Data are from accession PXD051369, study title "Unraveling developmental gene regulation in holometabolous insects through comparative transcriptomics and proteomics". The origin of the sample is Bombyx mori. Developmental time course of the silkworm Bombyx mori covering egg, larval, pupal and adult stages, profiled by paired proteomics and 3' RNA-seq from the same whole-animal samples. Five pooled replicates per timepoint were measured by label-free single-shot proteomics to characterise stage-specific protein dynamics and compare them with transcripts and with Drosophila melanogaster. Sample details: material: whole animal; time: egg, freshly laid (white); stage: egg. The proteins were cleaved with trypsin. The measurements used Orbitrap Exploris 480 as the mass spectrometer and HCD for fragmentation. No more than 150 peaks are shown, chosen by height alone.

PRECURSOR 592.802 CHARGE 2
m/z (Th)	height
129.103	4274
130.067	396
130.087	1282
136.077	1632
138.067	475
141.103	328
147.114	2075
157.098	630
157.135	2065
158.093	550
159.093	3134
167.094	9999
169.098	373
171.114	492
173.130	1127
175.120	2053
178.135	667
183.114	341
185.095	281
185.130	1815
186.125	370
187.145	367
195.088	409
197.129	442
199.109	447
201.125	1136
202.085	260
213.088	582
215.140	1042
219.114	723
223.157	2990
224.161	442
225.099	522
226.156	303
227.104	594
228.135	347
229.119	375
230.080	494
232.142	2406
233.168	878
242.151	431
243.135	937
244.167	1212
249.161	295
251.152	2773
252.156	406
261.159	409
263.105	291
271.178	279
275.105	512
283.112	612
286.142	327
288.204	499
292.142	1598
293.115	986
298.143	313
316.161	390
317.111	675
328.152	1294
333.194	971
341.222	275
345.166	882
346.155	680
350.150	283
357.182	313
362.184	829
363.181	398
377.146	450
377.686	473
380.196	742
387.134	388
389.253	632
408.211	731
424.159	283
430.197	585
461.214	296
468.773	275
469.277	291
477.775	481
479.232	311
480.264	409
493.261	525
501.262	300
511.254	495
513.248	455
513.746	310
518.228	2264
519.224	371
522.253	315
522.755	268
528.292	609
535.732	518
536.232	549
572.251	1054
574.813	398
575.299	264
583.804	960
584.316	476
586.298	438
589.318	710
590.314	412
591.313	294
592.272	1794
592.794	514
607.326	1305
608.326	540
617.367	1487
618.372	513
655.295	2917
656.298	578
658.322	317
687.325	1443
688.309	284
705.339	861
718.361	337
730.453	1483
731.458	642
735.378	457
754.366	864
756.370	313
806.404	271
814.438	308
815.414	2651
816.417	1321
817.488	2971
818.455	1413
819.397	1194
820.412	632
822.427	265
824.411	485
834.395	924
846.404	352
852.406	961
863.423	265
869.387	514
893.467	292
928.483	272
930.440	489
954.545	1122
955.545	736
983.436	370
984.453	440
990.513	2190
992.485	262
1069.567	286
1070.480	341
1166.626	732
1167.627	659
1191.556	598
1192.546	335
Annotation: {"147.114": "y1", "333.194": "y2", "480.264": "y3", "822.427": "y6", "893.467": "y7", "990.513": "y8", "292.142": "b2", "363.181": "b3", "590.314": "b5", "705.339": "b6", "852.406": "b7", "129.103": "y1-H2O", "130.087": "y1-NH3", "345.166": "b3-H2O", "687.325": "b6-H2O", "688.309": "b6-NH3", "834.395": "b7-H2O", "167.094": "a1", "824.411": "a7", "377.146": "int(NDF)", "511.254": "int(PALND)", "658.322": "int(PALNDF)", "159.093": "W immonium", "591.313": "b5 13C"}
Possible identities:
* H[Carbamidomethyl]PALNDFWK, 0.75
* [Carbamidomethyl]-HPALNDFWK, 0.15
The peaks do not settle the modification site.
From protein: Egg-specific protein (693022, Q17219)
Position in protein: 287-295
Neutral mass: 1183.589 Da